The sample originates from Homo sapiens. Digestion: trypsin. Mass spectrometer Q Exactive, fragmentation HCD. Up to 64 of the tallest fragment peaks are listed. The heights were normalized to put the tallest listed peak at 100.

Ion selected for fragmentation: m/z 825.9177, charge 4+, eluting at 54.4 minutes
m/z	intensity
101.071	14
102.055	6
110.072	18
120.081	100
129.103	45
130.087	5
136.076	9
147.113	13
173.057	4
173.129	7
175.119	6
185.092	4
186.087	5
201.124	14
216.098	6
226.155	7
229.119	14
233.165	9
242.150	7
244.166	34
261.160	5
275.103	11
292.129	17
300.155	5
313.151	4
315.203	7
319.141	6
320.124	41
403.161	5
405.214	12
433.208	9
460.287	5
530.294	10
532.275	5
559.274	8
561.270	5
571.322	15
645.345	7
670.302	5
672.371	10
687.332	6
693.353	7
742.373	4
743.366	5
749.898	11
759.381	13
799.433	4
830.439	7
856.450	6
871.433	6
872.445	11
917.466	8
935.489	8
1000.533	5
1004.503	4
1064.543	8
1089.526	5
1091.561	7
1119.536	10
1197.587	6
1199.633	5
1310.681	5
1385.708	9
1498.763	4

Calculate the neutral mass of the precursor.
Take the m/z, subtract 1.00728, multiply what remains by 4, and you get 3299.642 Da.

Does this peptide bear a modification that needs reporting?
Yes. Mods: deamidation on N1.

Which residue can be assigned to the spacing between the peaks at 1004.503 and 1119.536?
With a residue mass of 115.027, aspartate (D) matches the gap of 115.033.

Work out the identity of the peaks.
y1 +K (147.113), y2 +P (244.166), y3 +A (315.203), y5 +SQ (530.294), y8 +LND (872.445), y9 +K (1000.533), y11 +AQ (1199.633), y13 +GE (1385.708), y13^2 (693.353), y14 +L (1498.763), y14^2 (749.898), y15^2 +V (799.433), y16^2 +N (856.450), y18^2 +SA (935.489), y21^2 +PSQ (1091.561), b2 +N[+0.9840]G (173.057), b3 +F (320.124), b4 +I (433.208), b5 +Q (561.270), b9 (1004.503), b10 +D (1119.536), y1-18 (129.103), y1-17 (130.087), y2-18 (226.155), y12-18 (1310.681), y23-18^2 (1197.587), b7-18 (743.366), a3 (292.129), a4 (405.214), int SL-28 (173.129), int PS (185.092), int AN (186.087), int SL (201.124), int QS (216.098), int FI-28 (233.165), int IQ (242.150), int FI (261.160), int LGE (300.155), int PSQ (313.151), immonium Q (101.071), immonium E (102.055), immonium F (120.081)

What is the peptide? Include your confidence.
N[+0.9840]GFIQSLKDDPSQSANVLGEAQKLNDSQAPK (98%)